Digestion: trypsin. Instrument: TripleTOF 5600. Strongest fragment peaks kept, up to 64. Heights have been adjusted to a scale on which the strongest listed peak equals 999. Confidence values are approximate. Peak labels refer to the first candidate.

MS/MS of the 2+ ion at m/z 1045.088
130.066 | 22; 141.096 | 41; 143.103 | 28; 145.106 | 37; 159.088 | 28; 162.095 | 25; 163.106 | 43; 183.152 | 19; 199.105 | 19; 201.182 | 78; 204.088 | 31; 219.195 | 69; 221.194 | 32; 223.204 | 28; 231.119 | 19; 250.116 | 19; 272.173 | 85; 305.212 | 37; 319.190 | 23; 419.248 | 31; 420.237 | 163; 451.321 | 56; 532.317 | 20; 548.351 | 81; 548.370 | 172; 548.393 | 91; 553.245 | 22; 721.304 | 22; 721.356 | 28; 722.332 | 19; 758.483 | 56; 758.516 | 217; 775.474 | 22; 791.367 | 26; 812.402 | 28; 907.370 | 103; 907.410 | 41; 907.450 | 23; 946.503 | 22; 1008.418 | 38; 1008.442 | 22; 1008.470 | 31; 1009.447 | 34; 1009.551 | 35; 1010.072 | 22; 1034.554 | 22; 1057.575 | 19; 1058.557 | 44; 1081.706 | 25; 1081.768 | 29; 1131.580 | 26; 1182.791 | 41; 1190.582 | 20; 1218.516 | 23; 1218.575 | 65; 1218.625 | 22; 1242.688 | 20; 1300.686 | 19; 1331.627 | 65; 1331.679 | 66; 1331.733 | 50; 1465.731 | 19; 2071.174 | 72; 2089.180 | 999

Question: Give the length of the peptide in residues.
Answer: 14 residues in total.

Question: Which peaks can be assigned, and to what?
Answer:
451.32 → y1 +K(+304.21)
548.37 → y2 +P
758.52 → y4 +PL
1182.79 → y8
420.24 → b1 +(+304.21)-N(+0.98)
907.41 → b6
1008.44 → b7 +T
1218.58 → b9 +PL
1331.68 → b10 +L
2089.18 → p

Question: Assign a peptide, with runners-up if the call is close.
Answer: (+304.21)-N(+0.98)GEDADTPLLPLPK(+304.21)
Assignment confidence: very high

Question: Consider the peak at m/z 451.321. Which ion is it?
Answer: Assignment for m/z 451.321: y1, i.e. the last residue (K), charge 1+.

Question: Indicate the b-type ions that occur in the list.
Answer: b1, b6, b7, b9 and b10.

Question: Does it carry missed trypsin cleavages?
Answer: No site was missed.

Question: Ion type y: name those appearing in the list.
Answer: y1, y2, y4 and y8.